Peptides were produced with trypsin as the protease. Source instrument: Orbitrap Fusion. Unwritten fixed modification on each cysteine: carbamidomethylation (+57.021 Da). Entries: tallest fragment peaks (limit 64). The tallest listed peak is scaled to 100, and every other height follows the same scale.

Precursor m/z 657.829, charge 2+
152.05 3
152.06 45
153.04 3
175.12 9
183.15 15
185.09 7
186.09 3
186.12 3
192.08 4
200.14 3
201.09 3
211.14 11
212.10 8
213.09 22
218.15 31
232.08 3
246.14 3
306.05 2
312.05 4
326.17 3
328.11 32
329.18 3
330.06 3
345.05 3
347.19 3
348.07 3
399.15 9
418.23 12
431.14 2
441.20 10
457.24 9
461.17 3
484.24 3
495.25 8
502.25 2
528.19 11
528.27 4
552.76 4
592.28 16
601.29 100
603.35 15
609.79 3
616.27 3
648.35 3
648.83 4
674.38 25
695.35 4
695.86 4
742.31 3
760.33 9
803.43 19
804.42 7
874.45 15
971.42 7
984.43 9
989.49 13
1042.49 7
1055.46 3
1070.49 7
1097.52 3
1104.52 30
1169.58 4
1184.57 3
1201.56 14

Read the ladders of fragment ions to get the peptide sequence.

The 2+ precursor at m/z 657.829 corresponds to a neutral mass of 1313.643 Da.

Here is the y series, read from the C-terminus and starting from water plus a proton (19.018):
y2 218.15: +199.13 = tentatively A + K, order unknown
y3 347.19: +129.04 = E
y4 418.23: +71.04 = A
y6 603.35: +185.12 = tentatively G + K, order unknown
y7 674.38: +71.03 = A
y8 803.43: +129.05 = E
y ion 989.49: +186.06 = tentatively W, or A + D, or E + G, order unknown
y ion 1104.52: +115.03 = D
y ion 1201.56: +97.04 = P
From the final y ion to the whole peptide (MH+): 113.09 = L/I

With a proton (1.007) as the starting point, the b ladder from the N-terminus reads:
b2 211.14: +210.13 = tentatively L/I + P, order unknown
b3 326.17: +115.03 = D
b4 441.20: +115.03 = D
b ion 1097.52: +656.32 = an unassigned stretch
How far from the last b ion to MH+ minus water? 199.12 = tentatively A + K, order unknown

Joining the ladders at b 441.20 and y 803.43: 71.03 = A

That gives LPDDAEA[185.12 Da]AE[199.13 Da]; these steps do not settle the rest. Each L may be isoleucine.

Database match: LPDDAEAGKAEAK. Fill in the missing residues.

- GK: calculated 185.116, observed 185.12
- AK: calculated 199.132, observed 199.13
The whole peptide comes to 1313.646 Da, against 1313.643 measured.

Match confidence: 99%
Ion assignments:
a2: 183.15
internal PD-CO: 185.09
internal GK: 186.12
y2-H2O: 200.14
internal AE: 201.09
b2: 211.14
internal PD: 213.09
y2: 218.15
b3: 326.17
internal PDD: 328.11
y3-H2O: 329.18
y3: 347.19
internal PDDA: 399.15
y4: 418.23
internal DDAE: 431.14
b4: 441.20
y10 2+: 495.25
internal PDDAE: 528.19
y11 2+: 552.76
y12-H2O 2+: 592.28
y12 2+: 601.29
y6: 603.35
parent-H2O 2+: 648.83
y7: 674.38
y8: 803.43
y10: 989.49
b11: 1097.52
y11: 1104.52
y12: 1201.56